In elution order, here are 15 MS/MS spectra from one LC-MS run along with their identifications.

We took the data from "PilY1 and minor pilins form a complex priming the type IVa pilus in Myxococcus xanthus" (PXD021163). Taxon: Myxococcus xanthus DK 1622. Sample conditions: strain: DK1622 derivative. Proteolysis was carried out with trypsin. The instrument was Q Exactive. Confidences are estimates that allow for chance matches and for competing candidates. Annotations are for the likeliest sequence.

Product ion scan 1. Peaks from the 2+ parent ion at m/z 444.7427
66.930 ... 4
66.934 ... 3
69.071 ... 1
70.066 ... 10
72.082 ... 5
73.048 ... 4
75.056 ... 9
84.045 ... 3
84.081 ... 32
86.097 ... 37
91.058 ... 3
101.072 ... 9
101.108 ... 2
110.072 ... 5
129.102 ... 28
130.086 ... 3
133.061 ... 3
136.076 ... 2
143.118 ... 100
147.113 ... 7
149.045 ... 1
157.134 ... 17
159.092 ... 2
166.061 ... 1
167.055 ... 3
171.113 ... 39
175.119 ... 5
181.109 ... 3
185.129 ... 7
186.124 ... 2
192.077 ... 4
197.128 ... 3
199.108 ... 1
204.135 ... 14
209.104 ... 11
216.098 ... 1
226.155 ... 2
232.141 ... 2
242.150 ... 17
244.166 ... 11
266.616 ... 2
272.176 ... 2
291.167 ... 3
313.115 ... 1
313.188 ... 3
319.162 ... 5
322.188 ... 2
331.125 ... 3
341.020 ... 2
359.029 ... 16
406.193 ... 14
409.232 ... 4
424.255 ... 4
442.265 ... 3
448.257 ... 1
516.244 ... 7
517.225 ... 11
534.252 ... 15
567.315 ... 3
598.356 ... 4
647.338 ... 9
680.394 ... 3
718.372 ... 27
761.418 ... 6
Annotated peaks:
- 147.113: y1 +K
- 204.135: y2 +G
- 319.162: y3 +D
- 406.193: y4 +S
- 534.252: y5 +Q
- 647.338: y6 +I
- 718.372: y7 +A
- 171.113: b2 +GI
- 242.150: b3 +A
- 129.102: y1-H2O
- 130.086: y1-NH3
- 186.124: y2-H2O
- 516.244: y5-H2O
- 517.225: y5-NH3
- 143.118: a2
- 157.134: int(IA-CO)
- 185.129: int(IA)
- 216.098: int(QS)
- 313.115: int(QSD-H2O)
- 313.188: int(AIQ)
- 331.125: int(QSD)
- 84.045: Q-NH3 immonium
- 84.081: K-NH3 immonium
- 86.097: L/I immonium
- 101.072: Q immonium
- 101.108: K immonium
Peptide matches:
#1 GIAIQSDGK (0.99)
Share of listed intensity explained: 73% | From protein: Conserved domain protein (MXAN_5024, Q1D2E4) | Position in protein: 475-483 | Residues the ladder does not order: G1-I2
Further peaks fit a co-eluting peptide: KYGVPTPK, 2+, precursor 445.26. Ions: y2 244.166, y4 442.265, b4 448.257, y6 598.356, y7 761.418

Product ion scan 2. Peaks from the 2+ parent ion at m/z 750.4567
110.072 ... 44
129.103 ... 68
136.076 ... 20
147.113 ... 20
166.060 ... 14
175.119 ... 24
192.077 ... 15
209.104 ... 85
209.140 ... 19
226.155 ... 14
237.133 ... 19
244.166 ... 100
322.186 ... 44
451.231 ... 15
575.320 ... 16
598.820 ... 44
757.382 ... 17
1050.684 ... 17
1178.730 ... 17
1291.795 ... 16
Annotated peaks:
- 147.113: y1 +K
- 244.166: y2 +P
- 1050.684: y9
- 1178.730: y10 +Q
- 1291.795: y11 +L
- 209.104: b2 +AH
- 322.186: b3 +L
- 129.103: y1-H2O
- 226.155: y2-H2O
- 110.072: H immonium
Peptide matches:
#1 AHLQTIHTLLKPK (0.90)
Share of listed intensity explained: 68% | From protein: histidine kinase (MXAN_3290, Q1D784) | Position in protein: 29-41 | Residues the ladder does not order: A1-H2, T5-K11

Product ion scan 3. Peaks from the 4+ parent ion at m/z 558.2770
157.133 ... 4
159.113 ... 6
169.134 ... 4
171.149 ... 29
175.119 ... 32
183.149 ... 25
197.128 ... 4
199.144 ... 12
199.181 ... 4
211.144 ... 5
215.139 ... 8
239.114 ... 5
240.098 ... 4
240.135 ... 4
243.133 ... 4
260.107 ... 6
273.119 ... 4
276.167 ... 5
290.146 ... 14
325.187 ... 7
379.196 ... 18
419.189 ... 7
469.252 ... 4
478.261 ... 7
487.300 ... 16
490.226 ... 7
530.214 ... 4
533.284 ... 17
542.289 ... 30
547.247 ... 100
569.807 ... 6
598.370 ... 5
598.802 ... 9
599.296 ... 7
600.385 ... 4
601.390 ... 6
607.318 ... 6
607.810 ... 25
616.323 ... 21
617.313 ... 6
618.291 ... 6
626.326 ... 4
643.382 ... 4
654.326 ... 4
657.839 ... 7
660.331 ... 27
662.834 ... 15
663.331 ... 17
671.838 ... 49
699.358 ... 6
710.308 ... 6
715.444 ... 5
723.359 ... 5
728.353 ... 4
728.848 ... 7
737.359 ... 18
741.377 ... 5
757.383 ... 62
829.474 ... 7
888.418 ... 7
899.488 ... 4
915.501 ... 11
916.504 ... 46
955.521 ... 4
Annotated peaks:
- 175.119: y1 +R
- 290.146: y2 +D
- 419.189: y3 +E
- 490.226: y4 +A
- 547.247: y5 +G
- 660.331: y6 +I
- 757.383: y7 +P
- 379.196: y7 2+
- 888.418: y8 +M
- 478.261: b8 2+
- 542.289: b9 2+ +Q
- 607.810: b10 2+ +M
- 671.838: b11 2+ +Q
- 737.359: b12 2+ +M
- 273.119: y2-NH3
- 240.135: b2-H2O
- 741.377: b6-H2O
- 469.252: b8-H2O 2+
- 533.284: b9-H2O 2+
- 598.802: b10-H2O 2+
- 599.296: b10-NH3 2+
- 662.834: b11-H2O 2+
- 663.331: b11-NH3 2+
- 728.353: b12-H2O 2+
- 728.848: b12-NH3 2+
- 169.134: int(PV-CO)
- 183.149: int(PI-CO)
- 197.128: int(PV)
- 211.144: int(PI)
- 260.107: int(QM)
- 325.187: int(PVQ)
Peptide matches:
#1 EKLNHHPVQMQMPIGAEDR (0.99)
Share of listed intensity explained: 67% | From protein: Elongation factor G 1 (fusA1, Q1D9P5) | Position in protein: 156-174 | Residues the ladder does not order: E1-V8

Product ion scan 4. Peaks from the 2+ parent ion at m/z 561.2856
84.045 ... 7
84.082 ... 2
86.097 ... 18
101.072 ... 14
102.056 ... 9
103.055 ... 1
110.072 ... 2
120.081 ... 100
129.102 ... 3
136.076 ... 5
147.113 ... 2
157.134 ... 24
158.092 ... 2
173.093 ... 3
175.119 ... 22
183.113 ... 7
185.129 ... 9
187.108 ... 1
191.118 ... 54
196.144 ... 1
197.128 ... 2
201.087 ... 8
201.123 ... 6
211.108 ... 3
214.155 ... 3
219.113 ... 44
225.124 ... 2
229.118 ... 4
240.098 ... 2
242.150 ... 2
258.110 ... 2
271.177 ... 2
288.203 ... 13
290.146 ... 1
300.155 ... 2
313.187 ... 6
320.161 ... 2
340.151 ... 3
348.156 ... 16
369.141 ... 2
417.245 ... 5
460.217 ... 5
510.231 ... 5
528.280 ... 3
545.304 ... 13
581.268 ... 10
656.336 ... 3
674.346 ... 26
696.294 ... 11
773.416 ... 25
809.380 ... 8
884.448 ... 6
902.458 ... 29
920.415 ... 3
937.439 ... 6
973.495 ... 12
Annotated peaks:
- 175.119: y1 +R
- 290.146: y2 +D
- 510.231: y4 +GY
- 581.268: y5 +A
- 696.294: y6 +D
- 809.380: y7 +I
- 937.439: y8 +Q
- 185.129: b2 +AI
- 313.187: b3 +Q
- 158.092: y1-NH3
- 920.415: y8-NH3
- 460.217: y8-H2O 2+
- 157.134: a2
- 300.155: int(IDA)
- 84.045: Q-NH3 immonium
- 86.097: L/I immonium
- 101.072: Q immonium
- 136.076: Y immonium
Peptide matches:
#1 AIQIDAGYDR (0.98)
Share of listed intensity explained: 27% | From protein: Tetratricopeptide repeat protein (MXAN_2958, Q1D856) | Position in protein: 160-169 | Residues the ladder does not order: A1-I2, G7-Y8
Further peaks fit a co-eluting peptide: FAEVEQEIR, 2+, precursor 560.79. Ions: b2 219.113, y2 288.203, b3 348.156, y3 417.245, y4 545.304, y5 674.346, y6 773.416, y7 902.458, y8 973.495

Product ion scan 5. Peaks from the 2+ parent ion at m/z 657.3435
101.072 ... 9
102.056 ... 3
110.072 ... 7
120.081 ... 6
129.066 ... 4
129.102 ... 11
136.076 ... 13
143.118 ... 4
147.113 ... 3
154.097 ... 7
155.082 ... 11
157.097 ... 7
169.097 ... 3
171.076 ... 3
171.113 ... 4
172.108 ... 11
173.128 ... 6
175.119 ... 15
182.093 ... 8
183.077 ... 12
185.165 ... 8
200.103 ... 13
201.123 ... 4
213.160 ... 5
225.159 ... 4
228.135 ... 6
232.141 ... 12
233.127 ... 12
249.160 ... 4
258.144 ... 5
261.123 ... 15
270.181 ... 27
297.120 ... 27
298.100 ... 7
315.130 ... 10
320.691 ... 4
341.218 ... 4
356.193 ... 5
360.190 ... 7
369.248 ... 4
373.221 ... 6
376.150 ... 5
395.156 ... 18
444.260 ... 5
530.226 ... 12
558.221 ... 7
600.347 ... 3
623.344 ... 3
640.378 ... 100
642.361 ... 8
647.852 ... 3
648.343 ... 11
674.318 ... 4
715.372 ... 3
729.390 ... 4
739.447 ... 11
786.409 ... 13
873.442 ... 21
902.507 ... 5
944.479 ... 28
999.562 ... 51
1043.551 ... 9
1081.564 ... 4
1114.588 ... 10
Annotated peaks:
- 175.119: y1 +R
- 373.221: y3 +PT
- 444.260: y4 +A
- 640.378: y6 +PV
- 320.691: y6 2+
- 739.447: y7 +V
- 902.507: y8 +Y
- 999.562: y9 +P
- 1114.588: y10 +D
- 200.103: b2 +QA
- 315.130: b3 +D
- 674.318: b6 +PYV
- 356.193: y3-NH3
- 182.093: b2-H2O
- 183.077: b2-NH3
- 297.120: b3-H2O
- 298.100: b3-NH3
- 395.156: b4-NH3
- 558.221: b5-NH3
- 101.072: a1
- 172.108: a2
- 648.343: parent-H2O 2+
- 143.118: int(VA-CO)
- 169.097: int(AP)
- 171.113: int(VA)
- 233.127: int(PY-CO)
- 261.123: int(PY)
- 360.190: int(PYV)
- 376.150: int(DPY)
- 136.076: Y immonium
Peptide matches:
#1 QADPYVPVAPTR (0.99)
Share of listed intensity explained: 61% | From protein: M3 family oligoendopeptidase (MXAN_3583, Q1D6F0) | Position in protein: 380-391 | Residues the ladder does not order: Q1-A2, P7-V8, P10-T11

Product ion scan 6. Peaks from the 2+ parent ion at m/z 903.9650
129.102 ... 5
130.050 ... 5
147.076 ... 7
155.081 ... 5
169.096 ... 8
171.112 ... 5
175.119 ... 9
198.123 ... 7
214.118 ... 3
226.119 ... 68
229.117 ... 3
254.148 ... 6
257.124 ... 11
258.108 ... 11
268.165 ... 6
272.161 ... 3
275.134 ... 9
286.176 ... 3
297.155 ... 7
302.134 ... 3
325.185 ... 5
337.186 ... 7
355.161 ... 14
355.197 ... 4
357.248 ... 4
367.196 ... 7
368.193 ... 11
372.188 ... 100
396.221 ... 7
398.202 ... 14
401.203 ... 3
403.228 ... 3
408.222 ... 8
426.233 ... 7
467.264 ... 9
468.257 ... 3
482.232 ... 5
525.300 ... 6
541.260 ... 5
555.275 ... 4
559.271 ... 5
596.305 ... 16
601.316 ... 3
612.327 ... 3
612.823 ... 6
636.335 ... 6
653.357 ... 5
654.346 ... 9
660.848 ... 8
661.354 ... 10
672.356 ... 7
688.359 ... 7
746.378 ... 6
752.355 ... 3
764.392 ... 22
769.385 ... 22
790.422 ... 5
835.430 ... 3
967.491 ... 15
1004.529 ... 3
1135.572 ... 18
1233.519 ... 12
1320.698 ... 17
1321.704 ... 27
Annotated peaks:
- 147.076: y1 +Q
- 275.134: y2 +Q
- 372.188: y3 +P
- 769.385: y7
- 967.491: y9 +PT
- 1135.572: y11 +PA
- 286.176: b3 +LTA
- 601.316: b6 +VES
- 672.356: b7 +A
- 130.050: y1-NH3
- 257.124: y2-H2O
- 258.108: y2-NH3
- 355.161: y3-NH3
- 482.232: y4-H2O
- 752.355: y7-NH3
- 268.165: b3-H2O
- 654.346: b7-H2O
- 254.148: int(TAV-H2O)
- 272.161: int(TAV)
- 297.155: int(AQP)
- 337.186: int(APAP)
- 367.196: int(PAPT)
- 398.202: int(PTAQ)
- 401.203: int(TAVE)
- 596.305: int(PTPTAQ)
Peptide matches:
#1 LTAVESAPAPTPTAQPQQ (0.90)
Share of listed intensity explained: 48% | From protein: Lipoprotein (MXAN_1539, Q1DC33) | Position in protein: 324-341 | Residues the ladder does not order: L1-A3, V4-S6, P8-A9, P10-T11, P12-Q15

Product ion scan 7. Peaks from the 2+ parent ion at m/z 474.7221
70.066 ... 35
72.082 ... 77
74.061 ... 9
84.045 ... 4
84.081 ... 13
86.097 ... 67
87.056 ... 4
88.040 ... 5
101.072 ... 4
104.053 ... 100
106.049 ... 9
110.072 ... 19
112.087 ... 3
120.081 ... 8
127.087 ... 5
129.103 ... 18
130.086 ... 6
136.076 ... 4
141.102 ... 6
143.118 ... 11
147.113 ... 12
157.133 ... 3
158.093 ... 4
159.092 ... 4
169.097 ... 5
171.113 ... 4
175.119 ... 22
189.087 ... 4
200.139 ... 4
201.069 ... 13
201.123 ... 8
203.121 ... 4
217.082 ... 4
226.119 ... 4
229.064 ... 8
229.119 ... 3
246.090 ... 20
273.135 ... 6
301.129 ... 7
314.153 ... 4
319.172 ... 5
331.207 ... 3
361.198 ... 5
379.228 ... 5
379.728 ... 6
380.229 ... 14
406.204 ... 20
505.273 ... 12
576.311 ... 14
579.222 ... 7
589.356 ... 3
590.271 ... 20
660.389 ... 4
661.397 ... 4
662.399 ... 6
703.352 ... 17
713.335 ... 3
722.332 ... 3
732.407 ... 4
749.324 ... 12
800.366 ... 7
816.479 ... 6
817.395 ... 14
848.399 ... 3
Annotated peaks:
- 175.119: y1 +R
- 361.198: y2 +W
- 590.271: y4 +DN
- 703.352: y5 +I
- 817.395: y6 +N
- 246.090: b2 +MN
- 158.093: y1-NH3
- 800.366: y6-NH3
- 229.064: b2-NH3
- 86.097: L/I immonium
- 87.056: N immonium
- 88.040: D immonium
- 104.053: M immonium
- 112.087: R-NH3 immonium
- 159.092: W immonium
Peptide matches:
#1 MNIDNWR (0.99)
Share of listed intensity explained: 40% | From protein: Glucose-6-phosphate 1-dehydrogenase (zwf, Q1DDQ9) | Position in protein: 344-350 | Residues the ladder does not order: D4-N5
Further peaks fit a co-eluting peptide: HYYDIGVAVSGSR, 3+, precursor 475.24. Ions: b2 301.129, y3 319.172, y4 406.204, y5 505.273, y6 576.311, b4 579.222, b6 749.324, b7 848.399

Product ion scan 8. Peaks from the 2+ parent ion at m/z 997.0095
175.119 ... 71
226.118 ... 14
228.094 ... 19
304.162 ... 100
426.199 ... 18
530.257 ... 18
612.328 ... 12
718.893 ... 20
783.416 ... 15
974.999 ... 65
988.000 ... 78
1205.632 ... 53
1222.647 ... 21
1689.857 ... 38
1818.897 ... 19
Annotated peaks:
- 175.119: y1 +R
- 304.162: y2 +E
- 530.257: y4 +PE
- 783.416: y6 +PR
- 1222.647: y10
- 718.893: y12 2+ +TL
- 1689.857: b15
- 1818.897: b16 +E
- 1205.632: y10-NH3
- 988.000: parent-H2O 2+
- 226.118: int(PQ)
- 426.199: int(PQAE)
Peptide matches:
#1 MPQAETLPQITPRPEER (0.90)
Share of listed intensity explained: 83% | From protein: Non-ribosomal peptide synthase/polyketide synthase (MXAN_4299, Q1D4E9) | Position in protein: 57-73 | Residues the ladder does not order: M1-E5, T6-L7, P8-T11, P12-R13, P14-E15

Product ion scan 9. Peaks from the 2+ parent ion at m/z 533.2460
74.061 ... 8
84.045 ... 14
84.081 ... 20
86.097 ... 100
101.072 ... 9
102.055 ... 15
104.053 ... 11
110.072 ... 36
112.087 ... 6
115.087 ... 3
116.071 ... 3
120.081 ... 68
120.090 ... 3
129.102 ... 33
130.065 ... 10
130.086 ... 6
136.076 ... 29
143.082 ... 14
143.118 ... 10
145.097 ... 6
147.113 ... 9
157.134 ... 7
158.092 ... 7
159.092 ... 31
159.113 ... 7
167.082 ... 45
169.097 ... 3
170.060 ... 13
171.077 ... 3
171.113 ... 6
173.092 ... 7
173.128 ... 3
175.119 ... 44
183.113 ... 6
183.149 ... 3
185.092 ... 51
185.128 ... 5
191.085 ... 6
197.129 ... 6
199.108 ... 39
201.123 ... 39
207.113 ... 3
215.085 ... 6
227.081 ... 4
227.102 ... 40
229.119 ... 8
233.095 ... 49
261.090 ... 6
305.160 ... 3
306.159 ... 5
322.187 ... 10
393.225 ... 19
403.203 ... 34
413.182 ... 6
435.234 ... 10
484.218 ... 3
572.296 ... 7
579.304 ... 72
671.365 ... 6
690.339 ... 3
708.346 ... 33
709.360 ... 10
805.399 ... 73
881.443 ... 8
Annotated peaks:
- 175.119: y1 +R
- 322.187: y2 +F
- 393.225: y3 +A
- 579.304: y4 +W
- 708.346: y5 +E
- 805.399: y6 +P
- 403.203: y6 2+
- 261.090: b2 +EM
- 158.092: y1-NH3
- 305.160: y2-NH3
- 690.339: y5-H2O
- 102.055: a1
- 233.095: a2
- 199.108: int(PE-CO)
- 227.102: int(PE)
- 413.182: int(PEW)
- 484.218: int(PEWA)
- 84.045: E-H2O immonium
- 104.053: M immonium
- 112.087: R-NH3 immonium
- 120.081: F immonium
- 159.092: W immonium
Peptide matches:
#1 EMPEWAFR (0.99)
Share of listed intensity explained: 50% | From protein: Leucine--tRNA ligase (leuS, Q1D366) | Position in protein: 187-194 | Residues the ladder does not order: E1-M2

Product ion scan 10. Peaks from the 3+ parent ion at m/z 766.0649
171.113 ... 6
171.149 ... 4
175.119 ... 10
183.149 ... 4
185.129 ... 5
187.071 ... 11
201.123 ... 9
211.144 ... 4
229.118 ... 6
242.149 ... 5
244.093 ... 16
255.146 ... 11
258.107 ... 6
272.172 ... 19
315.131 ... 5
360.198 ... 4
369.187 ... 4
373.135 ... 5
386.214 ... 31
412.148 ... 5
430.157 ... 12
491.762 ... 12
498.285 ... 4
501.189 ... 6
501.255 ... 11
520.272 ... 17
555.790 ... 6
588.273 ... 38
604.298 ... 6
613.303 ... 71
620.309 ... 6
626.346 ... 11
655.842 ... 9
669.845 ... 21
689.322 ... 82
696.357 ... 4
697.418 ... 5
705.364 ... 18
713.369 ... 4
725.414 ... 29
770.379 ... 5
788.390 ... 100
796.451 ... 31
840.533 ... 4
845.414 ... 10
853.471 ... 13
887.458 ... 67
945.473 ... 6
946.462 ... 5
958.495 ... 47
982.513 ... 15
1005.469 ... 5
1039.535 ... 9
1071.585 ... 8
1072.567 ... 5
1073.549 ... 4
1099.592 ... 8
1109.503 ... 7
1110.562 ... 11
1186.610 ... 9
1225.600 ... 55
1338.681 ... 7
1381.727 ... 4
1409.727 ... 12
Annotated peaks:
- 175.119: y1 +R
- 272.172: y2 +P
- 386.214: y3 +N
- 588.273: y5 +SD
- 689.322: y6 +T
- 788.390: y7 +V
- 887.458: y8 +V
- 958.495: y9 +A
- 1071.585: y10 +L
- 1186.610: y11 +D
- 498.285: b4
- 626.346: b6 +GA
- 725.414: b7 +V
- 796.451: b8 +A
- 853.471: b9 +G
- 982.513: b10 +E
- 491.762: b10 2+
- 1039.535: b11 +G
- 520.272: b11 2+
- 555.790: b12 2+ +A
- 1225.600: b13 +D
- 613.303: b13 2+
- 1338.681: b14 +L
- 669.845: b14 2+
- 1409.727: b15 +A
- 705.364: b15 2+
- 255.146: y2-NH3
- 369.187: y3-NH3
- 770.379: y7-H2O
- 604.298: b13-H2O 2+
- 696.357: b15-H2O 2+
- 697.418: a7
- 1381.727: a15
- 171.113: int(AV)
- 183.149: int(PL-CO)
- 185.129: int(LA)
- 187.071: int(GE)
- 201.123: int(VT)
- 211.144: int(PL)
- 229.118: int(DL)
- 242.149: int(AVA)
- 244.093: int(GEG)
- 258.107: int(AGE)
- 315.131: int(AGEG)
- 373.135: int(EGAD)
Peptide matches:
#1 RPLMGAVAGEGADLAVVTSDNPR (0.99)
Share of listed intensity explained: 87% | From protein: UDP-N-acetylmuramoyl-L-alanyl-D-glutamate--2,6-diaminopimelate ligase (murE, Q1D0S5) | Position in protein: 391-413 | Residues the ladder does not order: R1-M4, G5-A6, S19-D20

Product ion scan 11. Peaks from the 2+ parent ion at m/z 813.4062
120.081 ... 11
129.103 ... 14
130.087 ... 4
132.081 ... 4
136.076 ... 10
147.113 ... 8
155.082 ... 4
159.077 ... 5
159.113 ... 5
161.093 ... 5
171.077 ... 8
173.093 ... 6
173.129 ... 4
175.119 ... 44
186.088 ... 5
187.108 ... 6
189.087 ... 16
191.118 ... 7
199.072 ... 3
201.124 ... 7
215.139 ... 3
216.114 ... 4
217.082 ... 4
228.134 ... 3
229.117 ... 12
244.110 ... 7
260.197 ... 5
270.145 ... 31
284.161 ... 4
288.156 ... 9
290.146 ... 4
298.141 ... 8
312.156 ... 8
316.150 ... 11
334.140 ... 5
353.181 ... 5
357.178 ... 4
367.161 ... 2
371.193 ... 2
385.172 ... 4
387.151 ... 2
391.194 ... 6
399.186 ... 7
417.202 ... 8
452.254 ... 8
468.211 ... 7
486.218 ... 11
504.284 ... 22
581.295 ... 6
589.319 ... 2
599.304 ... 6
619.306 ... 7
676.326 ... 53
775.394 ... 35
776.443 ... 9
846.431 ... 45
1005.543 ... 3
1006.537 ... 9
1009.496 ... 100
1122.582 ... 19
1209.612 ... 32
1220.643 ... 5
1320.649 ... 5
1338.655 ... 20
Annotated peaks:
- 175.119: y1 +R
- 290.146: y2 +D
- 391.194: y3 +T
- 619.306: y5 +DI
- 676.326: y6 +G
- 775.394: y7 +V
- 846.431: y8 +A
- 1009.496: y9 +Y
- 1122.582: y10 +I
- 1209.612: y11 +S
- 1338.655: y12 +E
- 189.087: b2 +TS
- 288.156: b3 +V
- 417.202: b4 +E
- 1320.649: y12-H2O
- 171.077: b2-H2O
- 270.145: b3-H2O
- 399.186: b4-H2O
- 486.218: b5-H2O
- 599.304: b6-H2O
- 161.093: a2
- 159.113: int(SV-CO)
- 173.129: int(SI-CO)
- 187.108: int(SV)
- 199.072: int(ES-H2O)
- 201.124: int(SI)
- 215.139: int(IT)
- 217.082: int(ES)
- 228.134: int(AVG)
- 229.117: int(VE)
- 298.141: int(SVE-H2O)
- 316.150: int(SVE)
- 136.076: Y immonium
Peptide matches:
#1 TSVESIYAVGDITDR (0.99)
Share of listed intensity explained: 74% | From protein: Glutathione reductase (gor, Q1D9Y5) | Position in protein: 294-308 | Residues the ladder does not order: T1-S2, D11-I12

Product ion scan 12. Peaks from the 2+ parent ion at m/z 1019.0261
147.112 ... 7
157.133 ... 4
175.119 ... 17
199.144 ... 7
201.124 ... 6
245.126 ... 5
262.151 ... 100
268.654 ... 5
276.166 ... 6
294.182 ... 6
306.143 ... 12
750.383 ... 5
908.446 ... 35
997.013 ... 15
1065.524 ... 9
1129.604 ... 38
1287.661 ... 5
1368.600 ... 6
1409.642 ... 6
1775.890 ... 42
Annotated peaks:
- 175.119: y1 +R
- 262.151: y2 +S
- 750.383: y6
- 908.446: y8 +GT
- 306.143: b3 +SFA
- 1129.604: b10
- 1287.661: b12 +GT
- 1775.890: b16
- 245.126: y2-NH3
Peptide matches:
#1 SFAITLQRPDGTPLYDSR (0.90)
Share of listed intensity explained: 78% | From protein: Methyl-accepting chemotaxis protein (MXAN_0878, Q1DDY4) | Position in protein: 213-230 | Residues the ladder does not order: S1-A3, I4-D10, G11-T12, P13-D16

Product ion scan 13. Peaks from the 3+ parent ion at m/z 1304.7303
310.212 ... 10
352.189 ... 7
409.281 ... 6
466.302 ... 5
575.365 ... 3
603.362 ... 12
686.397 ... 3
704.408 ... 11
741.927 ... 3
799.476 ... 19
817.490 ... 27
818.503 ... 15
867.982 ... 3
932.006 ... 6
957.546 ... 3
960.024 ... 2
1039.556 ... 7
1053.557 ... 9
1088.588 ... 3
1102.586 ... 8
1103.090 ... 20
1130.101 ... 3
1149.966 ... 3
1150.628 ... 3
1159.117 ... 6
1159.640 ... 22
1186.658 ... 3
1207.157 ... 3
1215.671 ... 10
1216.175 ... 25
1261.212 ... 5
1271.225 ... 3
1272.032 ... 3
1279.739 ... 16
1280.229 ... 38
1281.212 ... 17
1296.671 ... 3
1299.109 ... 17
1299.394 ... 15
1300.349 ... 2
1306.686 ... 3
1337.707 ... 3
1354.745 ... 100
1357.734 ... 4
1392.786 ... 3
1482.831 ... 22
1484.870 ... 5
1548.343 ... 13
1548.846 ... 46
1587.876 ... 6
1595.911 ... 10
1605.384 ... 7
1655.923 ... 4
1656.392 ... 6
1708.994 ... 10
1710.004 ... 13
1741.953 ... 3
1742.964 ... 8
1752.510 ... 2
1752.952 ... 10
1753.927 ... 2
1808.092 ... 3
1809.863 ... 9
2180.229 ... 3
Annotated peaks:
- 799.476: y9
- 957.546: y11 +GT
- 1186.658: y13 +TQ
- 1354.745: y15 +PA
- 1482.831: y16 +K
- 741.927: y16 2+
- 1595.911: y17 +L
- 1708.994: y18 +L
- 1808.092: y19 +V
- 1548.343: y31 2+
- 310.212: b3 +VPL
- 409.281: b4 +V
- 466.302: b5 +G
- 603.362: b6 +H
- 704.408: b7 +T
- 817.490: b8 +I
- 1392.786: b13
- 960.024: b19 2+
- 1102.586: b21 2+ +WV
- 1159.117: b22 2+ +L
- 1215.671: b23 2+ +L
- 1337.707: y15-NH3
- 686.397: b7-H2O
- 1271.225: b24-NH3 2+
- 1548.846: b30-NH3 2+
- 575.365: a6
- 1103.090: b21 2+ iso1
- 1216.175: b23 2+ iso1
- 1710.004: y18 iso1
Peptide matches:
#1 VPLVGHTIPHEVLGHFGAGWVLLKPATQGTGVIAGGAVR (0.90)
Share of listed intensity explained: 59% | From protein: Small ribosomal subunit protein uS5 (rpsE, Q1D758) | Position in protein: 75-113 | Residues the ladder does not order: V1-L3, P9-L13, G14-G19, P25-A26, T27-Q28, G29-T30, G31-R39

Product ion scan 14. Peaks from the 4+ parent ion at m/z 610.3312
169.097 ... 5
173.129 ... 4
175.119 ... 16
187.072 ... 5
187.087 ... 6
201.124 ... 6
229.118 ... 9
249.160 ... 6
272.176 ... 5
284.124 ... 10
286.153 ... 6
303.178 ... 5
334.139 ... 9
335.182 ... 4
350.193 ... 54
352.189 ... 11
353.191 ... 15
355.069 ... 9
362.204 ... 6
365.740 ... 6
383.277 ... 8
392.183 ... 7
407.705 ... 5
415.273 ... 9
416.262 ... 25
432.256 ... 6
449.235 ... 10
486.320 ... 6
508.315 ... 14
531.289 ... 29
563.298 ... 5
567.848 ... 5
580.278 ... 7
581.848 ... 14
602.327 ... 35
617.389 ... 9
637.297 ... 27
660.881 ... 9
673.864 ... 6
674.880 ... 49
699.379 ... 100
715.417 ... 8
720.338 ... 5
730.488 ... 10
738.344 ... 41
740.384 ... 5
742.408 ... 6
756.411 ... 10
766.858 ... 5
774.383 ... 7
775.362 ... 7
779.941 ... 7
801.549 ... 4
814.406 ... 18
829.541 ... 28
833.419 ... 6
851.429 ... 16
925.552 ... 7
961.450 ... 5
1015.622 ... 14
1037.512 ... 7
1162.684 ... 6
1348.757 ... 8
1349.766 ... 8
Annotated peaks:
- 175.119: y1 +R
- 303.178: y2 +Q
- 416.262: y3 +I
- 531.289: y4 +D
- 602.327: y5 +A
- 699.379: y6 +P
- 350.193: y6 2+
- 814.406: y7 +D
- 407.705: y7 2+
- 383.277: b3 +LLR
- 617.389: b5 +PH
- 365.740: b6 2+ +I
- 829.541: b7 +V
- 415.273: b7 2+
- 1015.622: b8 +W
- 508.315: b8 2+
- 1162.684: b9 +F
- 581.848: b9 2+
- 1348.757: b11 +GE
- 674.880: b11 2+
- 756.411: b12 2+ +Y
- 286.153: y2-NH3
- 801.549: a7
- 169.097: int(PA)
- 187.072: int(GE)
- 201.124: int(LD-CO)
- 229.118: int(LD)
- 284.124: int(DPA)
- 334.139: int(FGE)
- 392.183: int(YLD)
- 1349.766: b11 iso1
Peptide matches:
#1 LLRPHIVWFGEYLDPADIQR (0.99)
Share of listed intensity explained: 65% | From protein: NAD-dependent protein deacylase (cobB, Q1D737) | Position in protein: 150-169 | Residues the ladder does not order: L1-R3, P4-H5, G10-E11

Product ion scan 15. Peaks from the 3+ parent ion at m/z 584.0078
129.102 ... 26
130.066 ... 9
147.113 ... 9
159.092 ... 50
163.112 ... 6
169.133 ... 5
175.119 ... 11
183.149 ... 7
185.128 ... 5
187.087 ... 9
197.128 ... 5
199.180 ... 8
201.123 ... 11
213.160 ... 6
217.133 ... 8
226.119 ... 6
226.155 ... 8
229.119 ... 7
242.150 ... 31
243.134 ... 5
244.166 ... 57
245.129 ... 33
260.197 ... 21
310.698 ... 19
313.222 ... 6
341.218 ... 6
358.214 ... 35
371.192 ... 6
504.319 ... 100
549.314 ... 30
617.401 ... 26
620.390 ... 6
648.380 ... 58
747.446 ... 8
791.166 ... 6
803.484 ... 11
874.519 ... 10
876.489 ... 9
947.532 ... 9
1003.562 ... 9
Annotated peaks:
- 147.113: y1 +K
- 260.197: y2 +L
- 504.319: y4 +PF
- 617.401: y5 +L
- 803.484: y6 +W
- 874.519: y7 +A
- 1003.562: y8 +E
- 549.314: b5
- 648.380: b6 +V
- 747.446: b7 +V
- 876.489: b8 +E
- 947.532: b9 +A
- 129.102: y1-H2O
- 199.180: a2
- 620.390: a6
- 201.123: int(VE-CO)
- 217.133: int(PF-CO)
- 229.119: int(VE)
- 245.129: int(PF)
- 358.214: int(LPF)
- 159.092: W immonium
Peptide matches:
#1 LIHGQVVEAWLPFLK (0.99)
Share of listed intensity explained: 70% | From protein: PTS system, mannose/fructose/sorbose family, IIB component (MXAN_6534, Q1CY67) | Position in protein: 11-25 | Residues the ladder does not order: L1-Q5, P12-F13